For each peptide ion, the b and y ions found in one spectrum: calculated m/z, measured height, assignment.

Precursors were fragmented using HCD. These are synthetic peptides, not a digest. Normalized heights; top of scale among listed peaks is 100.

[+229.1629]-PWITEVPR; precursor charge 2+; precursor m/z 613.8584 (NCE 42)
175.119 74.41 = y1;
272.172 100.00 = y2;
301.169 2.33 = y5++;
327.223 3.49 = b1;
371.240 84.86 = y3;
500.283 12.79 = y4;
513.302 75.59 = b2;
601.330 29.08 = y5;
626.386 53.47 = b3;
714.414 20.94 = y6;
727.434 44.19 = b4;
856.477 84.86 = b5;
900.494 19.76 = y7;
955.545 11.63 = b6

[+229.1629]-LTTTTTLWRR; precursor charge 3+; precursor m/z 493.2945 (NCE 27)
166.114 4.00 = y2++;
175.119 100.00 = y1;
259.153 14.00 = y3++;
315.695 16.00 = y4++;
331.220 10.00 = y2;
343.254 9.00 = b1;
366.219 15.00 = y5++;
416.743 17.00 = y6++;
444.302 6.00 = b2;
467.267 16.00 = y7++;
517.299 46.00 = y3;
545.350 28.00 = b3;
568.315 28.00 = y9++;
630.383 12.00 = y4;
646.397 26.00 = b4;
652.382 99.02 = b9++;
731.431 10.00 = y5;
747.445 13.00 = b5;
848.493 15.00 = b6

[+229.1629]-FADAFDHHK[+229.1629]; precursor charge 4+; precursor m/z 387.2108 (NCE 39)
257.171 58.98 = y2++;
325.700 39.99 = y3++;
376.276 91.02 = y1;
377.239 100.00 = b1;
383.214 10.00 = y4++;
448.276 47.00 = b2;
456.748 7.00 = y5++;
492.267 4.00 = y6++;
513.335 64.99 = y2;
563.303 50.00 = b3;
634.340 3.00 = b4;
650.394 2.00 = y3;
765.421 1.00 = y4

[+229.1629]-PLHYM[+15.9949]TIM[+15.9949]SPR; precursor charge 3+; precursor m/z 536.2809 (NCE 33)
175.119 7.50 = y1;
272.172 10.00 = y2;
289.187 100.00 = b3++;
359.204 15.00 = y3;
370.718 54.98 = b4++;
434.207 5.00 = y7++;
440.307 79.98 = b2;
444.236 52.49 = b5++;
494.760 20.00 = b6++;
506.239 22.50 = y4;
551.302 5.00 = b7++;
577.366 100.00 = b3;
584.268 2.50 = y9++;
619.323 17.50 = y5;
624.820 5.00 = b8++;
720.371 32.50 = y6;
740.429 15.00 = b4;
867.406 10.00 = y7;
1030.470 2.50 = y8

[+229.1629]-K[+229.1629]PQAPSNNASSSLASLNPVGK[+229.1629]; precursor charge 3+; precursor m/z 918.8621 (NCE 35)
294.218 2.00 = b1++;
315.213 6.00 = y4++;
372.234 2.00 = y5++;
376.276 20.00 = y1;
406.773 8.00 = b3++;
433.297 52.98 = y2;
442.292 15.00 = b4++;
472.292 2.00 = y7++;
490.818 2.00 = b5++;
532.366 14.00 = y3;
534.334 4.00 = b6++;
587.428 54.98 = b1;
591.356 16.00 = b7++;
629.418 100.00 = y4;
648.377 37.01 = b8++;
683.896 30.00 = b9++;
727.412 26.00 = b10++;
743.461 36.01 = y5;
770.928 16.00 = b11++;
812.539 13.00 = b3;
814.444 24.00 = b12++;
856.545 13.00 = y6;
870.986 12.00 = b13++;
883.577 26.00 = b4;
906.504 13.00 = b14++;
943.577 23.00 = y7;
950.020 7.00 = b15++;
1014.615 18.01 = y8;
1063.584 4.00 = b17++;
1067.661 3.00 = b6;
1127.699 4.00 = y9;
1181.704 5.00 = b7;
1214.731 4.00 = y10;
1295.747 4.00 = b8;
1301.763 4.00 = y11;
1366.784 4.00 = b9;
1388.795 4.00 = y12;
1453.816 3.00 = b10;
1540.848 2.00 = b11;
1627.880 2.00 = b12

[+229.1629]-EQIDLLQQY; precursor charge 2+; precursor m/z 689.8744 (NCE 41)
182.081 7.00 = y1;
359.213 8.00 = b1;
487.271 20.00 = b2;
600.355 7.00 = b3;
715.382 100.00 = b4;
828.466 29.00 = b5;
941.551 6.00 = b6;
1069.609 1.00 = b7

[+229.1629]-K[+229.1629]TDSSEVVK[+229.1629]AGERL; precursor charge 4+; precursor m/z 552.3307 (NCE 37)
132.102 6.33 = y1;
288.203 16.46 = y2;
294.218 11.40 = b1++;
344.742 3.80 = b2++;
402.255 100.00 = b3++;
417.246 1.27 = y3;
445.771 6.33 = b4++;
451.785 3.80 = y6++;
474.267 5.06 = y4;
489.287 8.86 = b5++;
501.319 5.06 = y7++;
545.304 11.40 = y5;
550.853 16.46 = y8++;
553.808 41.77 = b6++;
554.673 46.83 = b9+++;
578.352 16.46 = b10+++;
597.359 16.46 = b11+++;
603.343 22.79 = b7++;
615.374 6.33 = y9++;
640.373 37.96 = b12+++;
652.877 7.59 = b8++;
658.890 3.80 = y10++;
702.406 41.77 = y11++;
759.920 3.80 = y12++;
810.444 5.06 = y13++;
902.562 2.53 = y6

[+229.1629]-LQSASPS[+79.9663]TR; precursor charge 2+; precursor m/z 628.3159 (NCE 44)
175.119 100.00 = y1;
276.167 21.00 = y2;
343.254 40.99 = b1;
471.313 27.00 = b2;
558.345 35.01 = b3;
629.382 46.00 = b4;
716.414 42.99 = b5

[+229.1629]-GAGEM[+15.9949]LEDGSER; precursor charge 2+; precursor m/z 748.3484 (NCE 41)
175.119 38.99 = y1;
287.192 12.00 = b1;
304.162 5.00 = y2;
358.229 10.00 = b2;
391.194 3.00 = y3;
415.250 9.00 = b3;
448.215 100.00 = y4;
544.293 30.00 = b4;
563.242 14.00 = y5;
691.328 5.00 = b5;
692.285 4.00 = y6;
805.369 7.00 = y7;
1048.482 1.00 = b8

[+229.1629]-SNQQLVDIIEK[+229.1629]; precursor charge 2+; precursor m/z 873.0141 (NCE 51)
317.202 89.01 = b1;
376.276 40.99 = y1;
431.245 89.01 = b2;
505.318 22.00 = y2;
559.304 100.00 = b3;
618.402 8.00 = y3;
687.362 85.01 = b4;
731.486 5.00 = y4;
800.446 18.99 = b5;
846.513 3.00 = y5;
899.515 4.00 = b6;
1014.542 16.00 = b7

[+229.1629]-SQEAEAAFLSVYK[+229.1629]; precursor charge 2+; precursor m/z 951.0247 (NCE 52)
317.202 100.00 = b1;
376.276 30.00 = y1;
445.261 62.99 = b2;
539.339 13.00 = y2;
574.303 91.99 = b3;
638.407 2.00 = y3;
645.341 46.00 = b4;
725.440 2.00 = y4;
774.383 62.01 = b5;
845.420 31.01 = b6;
916.457 12.00 = b7;
1063.526 2.00 = b8

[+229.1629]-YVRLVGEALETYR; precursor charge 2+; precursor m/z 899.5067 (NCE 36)
175.119 100.00 = y1;
338.182 20.00 = y2;
393.234 41.99 = b1;
439.230 58.98 = y3;
492.302 18.99 = b2;
559.332 8.00 = b8++;
615.874 12.00 = b9++;
648.403 12.00 = b3;
680.395 43.99 = b10++;
703.394 8.00 = y12++;
730.919 20.00 = b11++;
752.394 37.01 = y6;
812.451 23.00 = b12++;
938.458 14.00 = y8;
1037.526 13.00 = y9;
1046.620 17.00 = b7;
1150.610 14.00 = y10;
1359.783 12.00 = b10

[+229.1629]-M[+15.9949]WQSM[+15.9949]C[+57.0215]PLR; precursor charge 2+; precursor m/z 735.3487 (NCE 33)
175.119 100.00 = y1;
288.203 3.00 = y2;
377.206 48.00 = b1;
385.256 49.00 = y3;
454.210 5.00 = y7++;
545.286 20.00 = y4;
563.285 10.00 = b2;
691.344 18.99 = b3;
692.322 10.00 = y5;
778.376 9.00 = b4;
779.354 13.00 = y6;
907.412 9.00 = y7;
925.411 4.00 = b5;
1085.442 7.00 = b6;
1093.492 14.00 = y8

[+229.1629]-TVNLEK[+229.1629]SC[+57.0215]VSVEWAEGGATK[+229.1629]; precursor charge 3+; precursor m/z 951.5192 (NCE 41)
331.218 70.02 = b1;
376.276 100.00 = y1;
430.286 40.99 = b2;
477.323 68.99 = y2;
544.329 54.00 = b3;
548.361 24.00 = y3;
572.361 18.99 = b6++;
605.382 25.00 = y4;
615.877 13.00 = b7++;
657.413 23.00 = b4;
662.403 89.01 = y5;
695.892 52.98 = b8++;
745.426 39.99 = b9++;
786.456 37.01 = b5;
788.942 68.02 = b10++;
791.446 56.01 = y6;
838.476 11.00 = b11++;
862.483 50.00 = y7;
902.998 32.01 = b12++;
996.037 6.00 = b13++;
1048.562 21.00 = y8;
1177.605 14.00 = y9;
1276.673 5.00 = y10